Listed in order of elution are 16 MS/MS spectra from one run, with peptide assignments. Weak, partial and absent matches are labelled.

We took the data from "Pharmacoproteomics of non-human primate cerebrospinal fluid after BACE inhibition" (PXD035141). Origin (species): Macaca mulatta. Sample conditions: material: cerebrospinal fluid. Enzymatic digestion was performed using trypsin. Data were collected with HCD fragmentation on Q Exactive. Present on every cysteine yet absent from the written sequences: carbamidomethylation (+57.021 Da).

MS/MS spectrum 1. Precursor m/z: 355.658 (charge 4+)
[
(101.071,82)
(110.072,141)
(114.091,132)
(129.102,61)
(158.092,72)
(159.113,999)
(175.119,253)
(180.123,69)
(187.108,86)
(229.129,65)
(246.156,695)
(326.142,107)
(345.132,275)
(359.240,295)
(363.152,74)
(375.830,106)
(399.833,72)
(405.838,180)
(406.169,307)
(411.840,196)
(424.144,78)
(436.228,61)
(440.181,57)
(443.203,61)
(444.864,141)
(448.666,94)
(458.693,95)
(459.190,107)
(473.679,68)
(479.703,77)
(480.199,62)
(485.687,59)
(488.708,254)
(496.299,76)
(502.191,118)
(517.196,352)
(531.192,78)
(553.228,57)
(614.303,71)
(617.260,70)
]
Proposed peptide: no peptide assigned
Measured neutral mass: 1418.603 Da

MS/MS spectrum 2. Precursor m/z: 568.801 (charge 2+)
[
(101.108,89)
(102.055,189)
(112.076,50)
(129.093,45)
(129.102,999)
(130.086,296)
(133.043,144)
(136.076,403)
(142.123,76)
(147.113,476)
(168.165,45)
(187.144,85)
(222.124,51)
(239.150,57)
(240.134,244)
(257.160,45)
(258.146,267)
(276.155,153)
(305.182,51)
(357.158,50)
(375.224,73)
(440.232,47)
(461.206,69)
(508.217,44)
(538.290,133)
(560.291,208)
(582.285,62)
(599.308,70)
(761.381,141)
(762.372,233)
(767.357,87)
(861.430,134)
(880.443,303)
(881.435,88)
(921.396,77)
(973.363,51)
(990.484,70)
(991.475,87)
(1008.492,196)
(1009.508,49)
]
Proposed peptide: KQINN(deam)YVEK
Confidence in the match: good, 85%
Next best: KQIN(deam)NYVEK - speculative, 15%
Measured neutral mass: 1135.587 Da
Fragment annotation for the leading candidate: 101.108 = a1; 102.055 = immonium E; 129.102 = y1-H2O; 130.086 = y1-NH3; 136.076 = immonium Y; 147.113 = y1; 239.150 = b2-H2O; 240.134 = b2-NH3; 257.160 = b2; 258.146 = y2-H2O; 276.155 = y2; 375.224 = y3; 538.290 = y4; 560.291 = precursor-NH3++; 582.285 = b5-NH3; 599.308 = b5; 762.372 = b6; 767.357 = y6; 861.430 = b7; 880.443 = y7; 990.484 = b8; 991.475 = y8-NH3; 1008.492 = y8

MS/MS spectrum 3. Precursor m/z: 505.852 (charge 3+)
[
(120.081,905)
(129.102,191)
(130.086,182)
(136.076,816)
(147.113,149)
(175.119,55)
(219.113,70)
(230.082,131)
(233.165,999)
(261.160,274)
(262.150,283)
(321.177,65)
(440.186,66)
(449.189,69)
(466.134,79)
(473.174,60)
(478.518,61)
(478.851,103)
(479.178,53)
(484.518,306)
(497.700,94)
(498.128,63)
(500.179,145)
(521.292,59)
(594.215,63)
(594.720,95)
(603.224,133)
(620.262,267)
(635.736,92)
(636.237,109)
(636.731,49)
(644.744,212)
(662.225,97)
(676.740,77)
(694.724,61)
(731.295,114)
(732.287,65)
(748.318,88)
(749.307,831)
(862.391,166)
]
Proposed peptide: YM(ox)CENQDSISSK and a calcium ion in place of two protons (+37.947 Da), position not fixed by the fragments
Confidence in the match: tentative, 40%
Next best: none found
Measured neutral mass: 1514.534 Da
Fragment annotation: 129.102 = y1-H2O; 130.086 = y1-NH3; 136.076 = immonium Y; 147.113 = y1; 321.177 = y3; 484.518 = precursor-CH4SO+++; 500.179 = precursor-NH3+++; 521.292 = y5; 594.215 = y10-H2O++; 603.224 = y10++; 644.744 = y11-CH4SO++; 676.740 = y11++

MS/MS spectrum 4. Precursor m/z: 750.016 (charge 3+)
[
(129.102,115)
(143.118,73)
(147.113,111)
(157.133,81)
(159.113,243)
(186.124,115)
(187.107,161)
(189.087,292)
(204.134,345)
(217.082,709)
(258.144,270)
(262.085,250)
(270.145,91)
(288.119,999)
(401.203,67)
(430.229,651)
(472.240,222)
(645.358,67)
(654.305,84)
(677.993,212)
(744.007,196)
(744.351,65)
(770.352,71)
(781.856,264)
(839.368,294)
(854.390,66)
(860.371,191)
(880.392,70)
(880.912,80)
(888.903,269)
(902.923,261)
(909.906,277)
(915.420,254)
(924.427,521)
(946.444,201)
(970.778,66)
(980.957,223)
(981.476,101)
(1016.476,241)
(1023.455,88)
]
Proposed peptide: SEALAVDGAGKPGAEEAQVPEGK with a calcium ion in place of two protons (+37.947 Da); the site is not settled
Confidence in the match: tentative, 40%
Next best: none found
Measured neutral mass: 2247.026 Da
Fragment annotation: 129.102 = y1-H2O; 147.113 = y1; 186.124 = y2-H2O; 187.107 = y2-NH3; 189.087 = a2; 204.134 = y2; 217.082 = b2; 288.119 = b3; 401.203 = b4; 430.229 = y4; 472.240 = b5; 677.993 = y21+++; 744.007 = precursor-H2O+++; 781.856 = y16++; 839.368 = y17++; 860.371 = b18++; 880.392 = y18-NH3++; 888.903 = y18++; 909.906 = b19++; 915.420 = y19-H2O++; 924.427 = y19++; 980.957 = y20++; 1016.476 = y21++

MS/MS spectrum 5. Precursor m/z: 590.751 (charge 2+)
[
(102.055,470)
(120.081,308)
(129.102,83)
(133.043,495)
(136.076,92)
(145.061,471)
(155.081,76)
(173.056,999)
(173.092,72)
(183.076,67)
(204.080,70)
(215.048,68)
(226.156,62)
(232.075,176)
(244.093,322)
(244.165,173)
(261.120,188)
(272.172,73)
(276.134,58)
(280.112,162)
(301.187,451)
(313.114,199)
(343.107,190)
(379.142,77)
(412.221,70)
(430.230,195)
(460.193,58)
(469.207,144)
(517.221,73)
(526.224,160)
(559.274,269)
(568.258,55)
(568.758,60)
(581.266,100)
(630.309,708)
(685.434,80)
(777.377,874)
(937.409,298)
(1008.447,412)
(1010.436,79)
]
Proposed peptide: (carb)-EACFAEEGPK
Confidence in the match: good, 90%
Next best: none found
Measured neutral mass: 1179.487 Da
Fragment annotation: 102.055 = immonium E; 120.081 = immonium F; 129.102 = y1-H2O; 133.043 = immonium C(cam); 145.061 = a1; 155.081 = GP internal; 173.056 = b1; 204.080 = AC-CO internal; 226.156 = y2-H2O; 232.075 = AC internal; 244.093 = b2; 244.165 = y2; 301.187 = y3; 379.142 = ACF internal; 412.221 = y4-H2O; 430.230 = y4; 469.207 = y8++; 559.274 = y5; 630.309 = y6; 777.377 = y7; 937.409 = y8; 1008.447 = y9

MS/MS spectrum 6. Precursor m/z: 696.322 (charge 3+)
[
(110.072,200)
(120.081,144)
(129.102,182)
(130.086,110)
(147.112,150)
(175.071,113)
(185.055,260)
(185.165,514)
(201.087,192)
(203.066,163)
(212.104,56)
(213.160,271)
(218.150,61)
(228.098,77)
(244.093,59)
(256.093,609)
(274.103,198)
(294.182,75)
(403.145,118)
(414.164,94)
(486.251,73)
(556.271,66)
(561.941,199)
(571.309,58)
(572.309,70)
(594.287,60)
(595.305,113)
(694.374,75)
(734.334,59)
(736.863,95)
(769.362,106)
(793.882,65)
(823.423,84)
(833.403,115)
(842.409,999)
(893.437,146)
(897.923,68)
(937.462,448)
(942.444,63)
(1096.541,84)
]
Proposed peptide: DSAEPNSDLAESIRDMHAK at M+1
Confidence in the match: good, 90%
Next best: none found
Measured neutral mass: 2085.944 Da (M+1 peak)
Fragment annotation: 110.072 = immonium H; 129.102 = y1-H2O; 130.086 = y1-NH3; 147.112 = y1; 175.071 = a2; 185.055 = b2-H2O; 201.087 = AE internal; 203.066 = b2; 212.104 = PN internal; 218.150 = y2; 256.093 = b3-H2O; 274.103 = b3; 403.145 = b4; 414.164 = PNSD internal; 486.251 = y4; 734.334 = b14-H2O++; 736.863 = y13++; 793.882 = y14++; 833.403 = y15-H2O++; 842.409 = y15++; 897.923 = y16-H2O++; 942.444 = y17++

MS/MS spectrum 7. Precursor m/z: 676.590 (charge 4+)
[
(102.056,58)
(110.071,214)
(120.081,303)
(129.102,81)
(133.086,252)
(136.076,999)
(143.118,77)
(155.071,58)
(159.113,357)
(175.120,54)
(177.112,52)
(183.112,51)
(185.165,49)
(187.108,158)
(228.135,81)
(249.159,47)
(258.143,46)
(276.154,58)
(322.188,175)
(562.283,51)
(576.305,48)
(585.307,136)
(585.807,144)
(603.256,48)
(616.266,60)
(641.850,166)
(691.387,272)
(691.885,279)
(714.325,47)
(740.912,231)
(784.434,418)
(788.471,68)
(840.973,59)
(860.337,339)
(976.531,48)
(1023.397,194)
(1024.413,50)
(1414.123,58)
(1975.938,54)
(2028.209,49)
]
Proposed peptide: RMPCAEDYLSVVLN(deam)RLCVLHEK
Confidence in the match: fair, 80%
Next best: none found
Measured neutral mass: 2702.331 Da
Fragment annotation: 102.056 = immonium E; 110.071 = immonium H; 129.102 = y1-H2O; 136.076 = immonium Y; 159.113 = SV-CO internal; 187.108 = SV internal; 258.143 = y2-H2O; 276.154 = y2; 576.305 = y9-H2O++; 585.307 = y9++; 585.807 = y9++ isotope; 603.256 = b10-H2O++; 616.266 = b5; 641.850 = y10++; 691.387 = y11++; 691.885 = y11++ isotope; 740.912 = y12++; 784.434 = y13++; 840.973 = y14++; 860.337 = b7; 1023.397 = b8

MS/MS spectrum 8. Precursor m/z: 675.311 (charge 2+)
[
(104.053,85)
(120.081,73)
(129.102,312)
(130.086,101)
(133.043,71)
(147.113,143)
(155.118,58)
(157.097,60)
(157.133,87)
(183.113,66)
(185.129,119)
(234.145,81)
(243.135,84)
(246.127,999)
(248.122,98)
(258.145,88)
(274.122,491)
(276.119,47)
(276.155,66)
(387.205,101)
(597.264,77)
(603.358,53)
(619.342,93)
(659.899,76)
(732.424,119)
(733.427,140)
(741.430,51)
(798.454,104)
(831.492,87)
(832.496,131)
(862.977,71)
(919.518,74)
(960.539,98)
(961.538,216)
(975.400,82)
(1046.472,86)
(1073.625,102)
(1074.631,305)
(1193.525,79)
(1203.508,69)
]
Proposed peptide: GVMDNFAAFVEK with a sodium ion in place of a proton (+21.982 Da) (unlocalised)
Confidence in the match: tentative, 40%
Next best: none found
Measured neutral mass: 1348.607 Da
Fragment annotation: 104.053 = immonium M; 120.081 = immonium F; 129.102 = a2; 130.086 = y1-NH3; 147.113 = y1; 157.097 = b2; 258.145 = y2-H2O; 276.155 = y2; 597.264 = y10++; 975.400 = b9; 1193.525 = y10; 1203.508 = b11

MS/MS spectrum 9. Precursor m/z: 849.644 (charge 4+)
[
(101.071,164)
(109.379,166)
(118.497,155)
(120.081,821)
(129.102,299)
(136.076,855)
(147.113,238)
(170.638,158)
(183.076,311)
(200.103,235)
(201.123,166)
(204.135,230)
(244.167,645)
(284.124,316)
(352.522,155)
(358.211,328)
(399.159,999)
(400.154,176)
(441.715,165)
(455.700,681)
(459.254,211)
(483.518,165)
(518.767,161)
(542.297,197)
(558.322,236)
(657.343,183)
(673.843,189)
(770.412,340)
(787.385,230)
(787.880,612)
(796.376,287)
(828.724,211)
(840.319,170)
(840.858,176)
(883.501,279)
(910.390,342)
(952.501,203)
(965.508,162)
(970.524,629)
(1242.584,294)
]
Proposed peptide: DRNCHNLPEGVADLTEIDVNVQDHFWDGK at M+2
Confidence in the match: tentative, 60%
Next best: none found
Measured neutral mass: 3394.547 Da (M+2 peak)
Fragment annotation: 101.071 = immonium Q; 120.081 = immonium F; 129.102 = y1-H2O; 147.113 = y1; 204.135 = y2; 284.124 = PEG internal; 399.159 = b6++; 455.700 = b7++; 796.376 = b14++; 828.724 = y22+++; 910.390 = b7; 1242.584 = y22++

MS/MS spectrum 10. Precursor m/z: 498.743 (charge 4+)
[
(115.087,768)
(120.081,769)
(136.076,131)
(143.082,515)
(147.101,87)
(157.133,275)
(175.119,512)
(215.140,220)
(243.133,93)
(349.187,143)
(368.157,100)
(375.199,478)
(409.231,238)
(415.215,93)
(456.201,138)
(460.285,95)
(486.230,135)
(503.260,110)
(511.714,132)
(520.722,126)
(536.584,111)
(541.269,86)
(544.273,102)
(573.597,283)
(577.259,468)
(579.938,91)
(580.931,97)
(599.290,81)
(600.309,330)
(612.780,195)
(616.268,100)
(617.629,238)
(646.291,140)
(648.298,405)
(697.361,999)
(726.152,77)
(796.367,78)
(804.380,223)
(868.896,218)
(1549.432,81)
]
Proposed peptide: AALEGFLAALQGDPPQAER with a calcium ion in place of two protons (+37.947 Da); the site is not settled
Confidence in the match: tentative, 40%
Next best: none found
Measured neutral mass: 1990.943 Da
Fragment annotation: 115.087 = a2; 120.081 = immonium F; 143.082 = b2; 175.119 = y1; 215.140 = LE-CO internal; 243.133 = LE internal; 349.187 = y6++; 375.199 = y3; 486.230 = y4-NH3; 503.260 = y4; 600.309 = y5; 697.361 = y6; 804.380 = y15++; 868.896 = y16++

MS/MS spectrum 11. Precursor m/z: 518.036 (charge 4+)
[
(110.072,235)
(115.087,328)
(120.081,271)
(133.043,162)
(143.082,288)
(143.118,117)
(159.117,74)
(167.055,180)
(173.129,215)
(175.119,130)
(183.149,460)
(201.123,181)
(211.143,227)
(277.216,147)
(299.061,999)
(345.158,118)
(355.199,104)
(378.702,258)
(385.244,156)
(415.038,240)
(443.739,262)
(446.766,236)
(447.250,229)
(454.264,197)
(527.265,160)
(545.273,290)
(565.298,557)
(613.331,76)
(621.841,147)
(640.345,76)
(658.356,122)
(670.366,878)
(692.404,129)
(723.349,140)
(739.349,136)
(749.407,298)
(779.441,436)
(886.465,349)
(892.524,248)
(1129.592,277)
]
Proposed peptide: VTLACLAPLSGVHFQLWR at M+1
Confidence in the match: firm, 99%
Next best: none found
Measured neutral mass: 2068.115 Da (M+1 peak)
Fragment annotation: 110.072 = immonium H; 120.081 = immonium F; 133.043 = immonium C(cam); 173.129 = a2; 175.119 = y1; 183.149 = PL-CO internal; 201.123 = b2; 211.143 = PL internal; 345.158 = LAC internal; 355.199 = PLSG internal; 385.244 = b4; 443.739 = y6++; 447.250 = y11+++; 454.264 = PLSGV internal; 527.265 = b5-H2O; 545.273 = b5; 565.298 = y9++; 613.331 = y10-NH3++; 621.841 = y10++; 640.345 = b6-H2O; 658.356 = b6; 670.366 = y11++; 749.407 = y5; 886.465 = y6; 1129.592 = y9

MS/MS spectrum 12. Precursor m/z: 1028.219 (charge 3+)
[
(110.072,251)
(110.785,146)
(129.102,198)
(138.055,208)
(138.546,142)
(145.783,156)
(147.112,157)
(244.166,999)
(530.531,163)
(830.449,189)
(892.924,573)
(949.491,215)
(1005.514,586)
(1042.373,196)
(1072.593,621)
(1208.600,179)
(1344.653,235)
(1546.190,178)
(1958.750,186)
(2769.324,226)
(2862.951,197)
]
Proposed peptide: FRVVSLDENFHPVNELIPLVYIQDPK at M+1
Confidence in the match: tentative, 60%
Next best: none found
Measured neutral mass: 3081.635 Da (M+1 peak)
Fragment annotation: 110.072 = immonium H; 129.102 = y1-H2O; 147.112 = y1; 244.166 = y2; 1005.514 = b17++; 1072.593 = y9; 1344.653 = b11

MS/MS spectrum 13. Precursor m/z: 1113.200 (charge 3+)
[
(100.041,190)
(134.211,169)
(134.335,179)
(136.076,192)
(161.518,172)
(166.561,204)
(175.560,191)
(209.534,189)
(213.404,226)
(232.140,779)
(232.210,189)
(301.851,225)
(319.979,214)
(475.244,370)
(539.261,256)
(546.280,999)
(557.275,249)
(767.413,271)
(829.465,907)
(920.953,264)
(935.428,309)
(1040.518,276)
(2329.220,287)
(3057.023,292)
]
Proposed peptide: MGPTVAPICLPGTSSDYN(deam)LMDGDLGLIAGWGR at M+2
Confidence in the match: tentative, 45%
Next best: MGPTVAPICLPGTSSDYNLMDGDLGLIAGWGR at M+3 - speculative, 15%
Measured neutral mass: 3336.578 Da (M+2 peak)
Fragment annotation for the leading candidate: 136.076 = immonium Y; 232.140 = y2; 475.244 = y4; 539.261 = b6-H2O; 546.280 = y5; 557.275 = b6; 767.413 = b8; 829.465 = y8; 1040.518 = b10

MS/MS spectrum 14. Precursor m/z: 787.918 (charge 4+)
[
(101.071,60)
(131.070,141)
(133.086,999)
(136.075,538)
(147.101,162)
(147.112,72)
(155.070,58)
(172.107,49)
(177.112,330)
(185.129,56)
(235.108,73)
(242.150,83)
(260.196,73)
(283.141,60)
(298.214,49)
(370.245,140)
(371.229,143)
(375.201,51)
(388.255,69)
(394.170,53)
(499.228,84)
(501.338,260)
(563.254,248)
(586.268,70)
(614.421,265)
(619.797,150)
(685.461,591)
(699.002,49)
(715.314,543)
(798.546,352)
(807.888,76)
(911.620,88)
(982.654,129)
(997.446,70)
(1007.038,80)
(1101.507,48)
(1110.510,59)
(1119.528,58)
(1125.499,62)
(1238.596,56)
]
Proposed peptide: NRWEEPGQQLYNVEATSYALLALLQLK at M+1
Confidence in the match: firm, 98%
Next best: none found
Measured neutral mass: 3147.643 Da (M+1 peak)
Fragment annotation: 101.071 = immonium Q; 136.075 = immonium Y; 147.112 = y1; 185.129 = AL internal; 235.108 = YA internal; 242.150 = QL internal; 260.196 = y2; 283.141 = PGQ internal; 298.214 = ALL internal; 370.245 = y3-H2O; 371.229 = y3-NH3; 388.255 = y3; 499.228 = b8++; 501.338 = y4; 563.254 = b9++; 586.268 = b4; 614.421 = y5; 619.797 = b10++; 685.461 = y6; 715.314 = b5; 798.546 = y7; 807.888 = b13++; 911.620 = y8; 982.654 = y9; 997.446 = b8; 1110.510 = b19-NH3++; 1125.499 = b9; 1238.596 = b10

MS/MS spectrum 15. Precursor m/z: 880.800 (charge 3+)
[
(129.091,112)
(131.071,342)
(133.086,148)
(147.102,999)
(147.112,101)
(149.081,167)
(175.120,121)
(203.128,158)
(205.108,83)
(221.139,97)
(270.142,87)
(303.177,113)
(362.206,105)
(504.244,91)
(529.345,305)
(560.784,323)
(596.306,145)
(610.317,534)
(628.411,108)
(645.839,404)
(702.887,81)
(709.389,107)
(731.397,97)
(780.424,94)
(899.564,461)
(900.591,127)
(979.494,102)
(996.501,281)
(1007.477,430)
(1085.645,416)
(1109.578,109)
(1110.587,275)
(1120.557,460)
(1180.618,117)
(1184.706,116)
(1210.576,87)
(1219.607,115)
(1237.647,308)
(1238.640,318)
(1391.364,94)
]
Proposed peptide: (carb)-LHLETDSPALVALGALDTALYAAGSK
Confidence in the match: good, 85%
Next best: none found
Measured neutral mass: 2639.378 Da
Fragment annotation: 147.112 = y1; 362.206 = y4; 504.244 = b9++; 560.784 = b10++; 596.306 = y6; 610.317 = b11++; 645.839 = b12++; 709.389 = y7; 780.424 = y8; 996.501 = y10; 1007.477 = b9; 1109.578 = y11; 1120.557 = b10; 1180.618 = y12; 1237.647 = y13; 1238.640 = b25-H2O++

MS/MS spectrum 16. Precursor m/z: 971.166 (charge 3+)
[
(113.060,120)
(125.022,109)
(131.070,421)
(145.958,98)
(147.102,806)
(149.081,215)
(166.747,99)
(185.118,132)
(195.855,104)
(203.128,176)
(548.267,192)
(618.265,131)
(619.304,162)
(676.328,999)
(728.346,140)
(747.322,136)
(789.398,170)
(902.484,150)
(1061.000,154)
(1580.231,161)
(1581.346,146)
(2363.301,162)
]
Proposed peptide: AETNMAFSPFSIASLLTQVLLGAGENTK at M+1
Confidence in the match: tentative, 40%
Next best: AETNMAFSPFSIASLLTQ(deam)VLLGAGENTK - speculative, 10%; AETN(deam)MAFSPFSIASLLTQVLLGAGENTK - speculative, 5%
Measured neutral mass: 2910.476 Da (M+1 peak)
Fragment annotation for the leading candidate: 548.267 = y5; 618.265 = b6; 619.304 = y6; 676.328 = y7; 747.322 = b7-H2O; 789.398 = y8; 902.484 = y9